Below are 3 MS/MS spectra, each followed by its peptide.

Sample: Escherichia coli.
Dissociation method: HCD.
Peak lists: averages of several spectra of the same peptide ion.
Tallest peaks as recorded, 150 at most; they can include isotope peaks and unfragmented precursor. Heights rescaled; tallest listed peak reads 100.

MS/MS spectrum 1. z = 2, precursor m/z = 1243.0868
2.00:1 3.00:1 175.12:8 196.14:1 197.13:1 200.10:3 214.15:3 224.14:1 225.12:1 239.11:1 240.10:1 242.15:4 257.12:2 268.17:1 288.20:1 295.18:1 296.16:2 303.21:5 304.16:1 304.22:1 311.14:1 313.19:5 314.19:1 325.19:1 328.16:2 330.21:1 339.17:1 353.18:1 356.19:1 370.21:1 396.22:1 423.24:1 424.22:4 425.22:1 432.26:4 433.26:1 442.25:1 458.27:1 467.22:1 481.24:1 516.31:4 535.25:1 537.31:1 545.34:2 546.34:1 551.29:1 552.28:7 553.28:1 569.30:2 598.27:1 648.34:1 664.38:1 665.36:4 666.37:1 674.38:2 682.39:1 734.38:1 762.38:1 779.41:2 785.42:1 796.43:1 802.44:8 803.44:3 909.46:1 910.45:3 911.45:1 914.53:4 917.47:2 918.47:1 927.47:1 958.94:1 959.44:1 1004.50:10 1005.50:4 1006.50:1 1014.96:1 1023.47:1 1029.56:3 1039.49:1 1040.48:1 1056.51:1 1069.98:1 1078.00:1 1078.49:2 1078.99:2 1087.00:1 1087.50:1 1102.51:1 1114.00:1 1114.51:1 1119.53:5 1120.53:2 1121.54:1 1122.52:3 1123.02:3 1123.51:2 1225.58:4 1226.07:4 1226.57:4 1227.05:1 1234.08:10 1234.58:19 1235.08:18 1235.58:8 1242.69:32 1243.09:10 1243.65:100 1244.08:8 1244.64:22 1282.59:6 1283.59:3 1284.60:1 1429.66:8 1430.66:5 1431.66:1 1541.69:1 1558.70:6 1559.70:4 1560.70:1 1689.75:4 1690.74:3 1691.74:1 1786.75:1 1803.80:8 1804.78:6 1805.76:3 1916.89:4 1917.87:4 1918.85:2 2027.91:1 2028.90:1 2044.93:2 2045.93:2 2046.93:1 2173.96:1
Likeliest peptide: QLAQQLNMEFYDSDQEIEKR
Confidence in the match: 0.99
Mods: none | Residues whose order the peaks leave open: Q1-L2
Interpreted peaks: 175.12 -> y1 | 200.10 -> internal AQ | 214.15 -> a2 | 224.14 -> b2-H2O | 225.12 -> b2-NH3 | 242.15 -> b2 | 257.12 -> internal QQ | 295.18 -> b3-H2O | 296.16 -> b3-NH3 | 303.21 -> y2 | 304.22 -> y2 isotope | 311.14 -> internal FY | 313.19 -> b3 | 314.19 -> b3 isotope | 328.16 -> internal AQQ | 356.19 -> internal QLN | 370.21 -> internal QQL | 423.24 -> b4-H2O | 424.22 -> b4-NH3 | 425.22 -> b4-NH3 isotope | 432.26 -> y3 | 433.26 -> y3 isotope | 545.34 -> y4 | 546.34 -> y4 isotope | 551.29 -> b5-H2O | 552.28 -> b5-NH3 | 553.28 -> b5-NH3 isotope | 569.30 -> b5 | 664.38 -> b6-H2O | 665.36 -> b6-NH3 | 666.37 -> b6-NH3 isotope | 674.38 -> y5 | 682.39 -> b6 | 779.41 -> b7-NH3 | 785.42 -> y6-NH3 | 796.43 -> b7 | 802.44 -> y6 | 803.44 -> y6 isotope | 909.46 -> b8-H2O | 910.45 -> b8-NH3 | 911.45 -> b8-NH3 isotope | 917.47 -> y7 | 918.47 -> y7 isotope | 927.47 -> b8 | 958.94 -> y15 2+ | 959.44 -> y15 2+ isotope | 1004.50 -> y8 | 1005.50 -> y8 isotope | 1006.50 -> y8 2nd isotope | 1039.49 -> b9-NH3 | 1040.48 -> b9-NH3 isotope | 1056.51 -> b9 | 1078.00 -> y17-H2O 2+ | 1078.49 -> y17-NH3 2+ | 1078.99 -> y17-NH3 2+ isotope | 1087.00 -> y17 2+ | 1087.50 -> y17 2+ isotope | 1102.51 -> y9-NH3 | 1114.00 -> y18-NH3 2+ | 1114.51 -> y18-NH3 2+ isotope | 1119.53 -> y9 | 1120.53 -> y9 isotope | 1121.54 -> y9 2nd isotope | 1122.52 -> y18 2+ | 1123.02 -> y18 2+ isotope | 1123.51 -> y18 2+ 2nd isotope | 1234.08 -> p-H2O 2+ | 1234.58 -> p-NH3 2+ | 1235.08 -> p-NH3 2+ isotope | 1235.58 -> p-NH3 2+ 2nd isotope | 1243.09 -> p 2+ | 1282.59 -> y10 | 1283.59 -> y10 isotope | 1284.60 -> y10 2nd isotope | 1429.66 -> y11 | 1430.66 -> y11 isotope | 1431.66 -> y11 2nd isotope | 1558.70 -> y12 | 1559.70 -> y12 isotope | 1560.70 -> y12 2nd isotope | 1689.75 -> y13 | 1690.74 -> y13 isotope | 1691.74 -> y13 2nd isotope | 1786.75 -> y14-NH3 | 1803.80 -> y14 | 1804.78 -> y14 isotope | 1805.76 -> y14 2nd isotope | 1916.89 -> y15 | 1917.87 -> y15 isotope | 1918.85 -> y15 2nd isotope | 2027.91 -> y16-NH3 | 2028.90 -> y16-NH3 isotope | 2044.93 -> y16 | 2045.93 -> y16 isotope | 2046.93 -> y16 2nd isotope

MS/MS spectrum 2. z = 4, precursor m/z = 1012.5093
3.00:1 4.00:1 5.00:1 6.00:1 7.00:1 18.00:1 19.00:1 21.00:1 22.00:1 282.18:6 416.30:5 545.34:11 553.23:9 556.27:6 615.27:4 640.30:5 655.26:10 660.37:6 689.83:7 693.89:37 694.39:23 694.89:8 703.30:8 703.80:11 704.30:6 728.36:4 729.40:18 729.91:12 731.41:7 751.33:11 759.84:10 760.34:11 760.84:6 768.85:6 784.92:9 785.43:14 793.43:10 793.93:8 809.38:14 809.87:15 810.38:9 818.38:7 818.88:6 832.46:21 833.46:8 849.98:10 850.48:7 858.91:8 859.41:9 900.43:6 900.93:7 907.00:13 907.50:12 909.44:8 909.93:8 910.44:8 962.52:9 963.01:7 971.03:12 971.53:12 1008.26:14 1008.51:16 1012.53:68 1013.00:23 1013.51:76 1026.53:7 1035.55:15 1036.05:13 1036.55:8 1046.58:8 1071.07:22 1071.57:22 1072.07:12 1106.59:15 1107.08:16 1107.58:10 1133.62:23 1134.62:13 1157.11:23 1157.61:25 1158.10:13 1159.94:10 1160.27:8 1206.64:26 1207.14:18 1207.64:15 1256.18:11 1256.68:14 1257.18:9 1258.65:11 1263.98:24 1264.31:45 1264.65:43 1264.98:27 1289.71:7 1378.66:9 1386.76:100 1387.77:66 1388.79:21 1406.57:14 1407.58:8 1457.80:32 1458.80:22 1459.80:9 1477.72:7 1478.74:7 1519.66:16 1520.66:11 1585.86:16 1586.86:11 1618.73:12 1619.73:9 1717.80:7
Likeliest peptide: QEPTDTPVSHDDTIVVTAAEQNLQAPGVSTITADEIRK
Confidence in the match: 0.99
Mods: none | Residues whose order the peaks leave open: Q1-E2, P3-I14, G27-V28, T30-I31, I36-K38
Interpreted peaks: 416.30 -> y3 | 545.34 -> y4 | 553.23 -> b5-H2O | 655.26 -> b6-NH3 | 660.37 -> y5 | 693.89 -> y13 2+ | 694.39 -> y13 2+ isotope | 694.89 -> y13 2+ 2nd isotope | 703.30 -> b13-H2O 2+ | 703.80 -> b13-NH3 2+ | 704.30 -> b13-NH3 2+ isotope | 729.40 -> y14 2+ | 729.91 -> y14 2+ isotope | 731.41 -> y6 | 751.33 -> b7-H2O | 759.84 -> b14-H2O 2+ | 760.34 -> b14-NH3 2+ | 760.84 -> b14-NH3 2+ isotope | 768.85 -> b14 2+ | 784.92 -> y15-NH3 2+ | 785.43 -> y15-NH3 2+ isotope | 793.43 -> y15 2+ | 793.93 -> y15 2+ isotope | 809.38 -> b15-H2O 2+ | 809.87 -> b15-H2O 2+ isotope | 810.38 -> b15-H2O 2+ 2nd isotope | 818.38 -> b15 2+ | 818.88 -> b15 2+ isotope | 832.46 -> y7 | 833.46 -> y7 isotope | 849.98 -> y16 2+ | 850.48 -> y16 2+ isotope | 858.91 -> b16-H2O 2+ | 859.41 -> b16-H2O 2+ isotope | 907.00 -> y17 2+ | 907.50 -> y17 2+ isotope | 909.44 -> b17-H2O 2+ | 909.93 -> b17-H2O 2+ isotope | 910.44 -> b17-H2O 2+ 2nd isotope | 962.52 -> y18-NH3 2+ | 963.01 -> y18-NH3 2+ isotope | 971.03 -> y18 2+ | 971.53 -> y18 2+ isotope | 1008.26 -> p-NH3 4+ | 1008.51 -> p-NH3 4+ isotope | 1035.55 -> y19 2+ | 1036.05 -> y19 2+ isotope | 1036.55 -> y19 2+ 2nd isotope | 1046.58 -> y9 | 1071.07 -> y20 2+ | 1071.57 -> y20 2+ isotope | 1072.07 -> y20 2+ 2nd isotope | 1106.59 -> y21 2+ | 1107.08 -> y21 2+ isotope | 1107.58 -> y21 2+ 2nd isotope | 1133.62 -> y10 | 1134.62 -> y10 isotope | 1157.11 -> y22 2+ | 1157.61 -> y22 2+ isotope | 1158.10 -> y22 2+ 2nd isotope | 1206.64 -> y23 2+ | 1207.14 -> y23 2+ isotope | 1207.64 -> y23 2+ 2nd isotope | 1256.18 -> y24 2+ | 1256.68 -> y24 2+ isotope | 1257.18 -> y24 2+ 2nd isotope | 1263.98 -> y36 3+ | 1264.31 -> y36 3+ isotope | 1264.65 -> y36 3+ 2nd isotope | 1264.98 -> y36 3+ 3rd isotope | 1289.71 -> y12 | 1386.76 -> y13 | 1387.77 -> y13 isotope | 1388.79 -> y13 2nd isotope | 1406.57 -> b13-NH3 | 1407.58 -> b13-NH3 isotope | 1457.80 -> y14 | 1458.80 -> y14 isotope | 1459.80 -> y14 2nd isotope | 1519.66 -> b14-NH3 | 1520.66 -> b14-NH3 isotope | 1585.86 -> y15 | 1586.86 -> y15 isotope | 1618.73 -> b15-NH3 | 1619.73 -> b15-NH3 isotope | 1717.80 -> b16-NH3

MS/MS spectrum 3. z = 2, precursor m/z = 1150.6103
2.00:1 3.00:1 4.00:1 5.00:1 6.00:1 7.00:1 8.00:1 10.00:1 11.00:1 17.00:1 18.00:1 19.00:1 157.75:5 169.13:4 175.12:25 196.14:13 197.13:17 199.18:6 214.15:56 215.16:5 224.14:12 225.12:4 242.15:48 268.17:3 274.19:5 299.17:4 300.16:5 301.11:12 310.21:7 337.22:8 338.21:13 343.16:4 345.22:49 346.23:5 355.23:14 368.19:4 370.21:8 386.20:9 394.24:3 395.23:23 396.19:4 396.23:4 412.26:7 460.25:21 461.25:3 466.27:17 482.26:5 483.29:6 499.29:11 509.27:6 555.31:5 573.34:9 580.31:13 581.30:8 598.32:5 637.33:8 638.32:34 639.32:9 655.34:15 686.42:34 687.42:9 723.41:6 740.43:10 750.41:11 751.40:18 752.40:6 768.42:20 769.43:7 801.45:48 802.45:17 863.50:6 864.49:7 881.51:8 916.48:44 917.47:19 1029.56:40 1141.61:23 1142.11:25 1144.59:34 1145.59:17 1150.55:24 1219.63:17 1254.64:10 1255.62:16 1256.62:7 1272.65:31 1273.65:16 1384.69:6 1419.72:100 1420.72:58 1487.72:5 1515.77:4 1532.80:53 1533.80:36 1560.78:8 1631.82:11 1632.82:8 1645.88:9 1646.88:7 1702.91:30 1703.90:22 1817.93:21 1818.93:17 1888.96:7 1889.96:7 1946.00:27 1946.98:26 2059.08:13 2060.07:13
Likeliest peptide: QIIGADGLIFQDLN(+0.98)DLIDAVR
Confidence in the match: 0.99
Mods: deamidation on N14 | Residues whose order the peaks leave open: Q1-I2
Interpreted peaks: 175.12 -> y1 | 214.15 -> a2 | 215.16 -> a2 isotope | 224.14 -> b2-H2O | 225.12 -> b2-NH3 | 242.15 -> b2 | 274.19 -> y2 | 300.16 -> internal IDA | 301.11 -> internal GADG | 337.22 -> b3-H2O | 338.21 -> b3-NH3 | 345.22 -> y3 | 346.23 -> y3 isotope | 355.23 -> b3 | 394.24 -> b4-H2O | 395.23 -> b4-NH3 | 396.23 -> b4-NH3 isotope | 412.26 -> b4 | 460.25 -> y4 | 461.25 -> y4 isotope | 466.27 -> b5-NH3 | 483.29 -> b5 | 573.34 -> y5 | 580.31 -> b6-H2O | 581.30 -> b6-NH3 | 598.32 -> b6 | 637.33 -> b7-H2O | 638.32 -> b7-NH3 | 639.32 -> b7-NH3 isotope | 655.34 -> b7 | 686.42 -> y6 | 687.42 -> y6 isotope | 740.43 -> a8 | 750.41 -> b8-H2O | 751.40 -> b8-NH3 | 752.40 -> b8-NH3 isotope | 768.42 -> b8 | 769.43 -> b8 isotope | 801.45 -> y7 | 802.45 -> y7 isotope | 863.50 -> b9-H2O | 864.49 -> b9-NH3 | 881.51 -> b9 | 916.48 -> y8 | 917.47 -> y8 isotope | 1029.56 -> y9 | 1141.61 -> p-H2O 2+ | 1142.11 -> p-H2O 2+ isotope | 1144.59 -> y10 | 1145.59 -> y10 isotope | 1254.64 -> b12-NH3 | 1255.62 -> y11-NH3 | 1256.62 -> y11-NH3 isotope | 1272.65 -> y11 | 1273.65 -> y11 isotope | 1419.72 -> y12 | 1420.72 -> y12 isotope | 1515.77 -> y13-NH3 | 1532.80 -> y13 | 1533.80 -> y13 isotope | 1645.88 -> y14 | 1646.88 -> y14 isotope | 1702.91 -> y15 | 1703.90 -> y15 isotope | 1817.93 -> y16 | 1818.93 -> y16 isotope | 1888.96 -> y17 | 1889.96 -> y17 isotope | 1946.00 -> y18 | 1946.98 -> y18 isotope | 2059.08 -> y19 | 2060.07 -> y19 isotope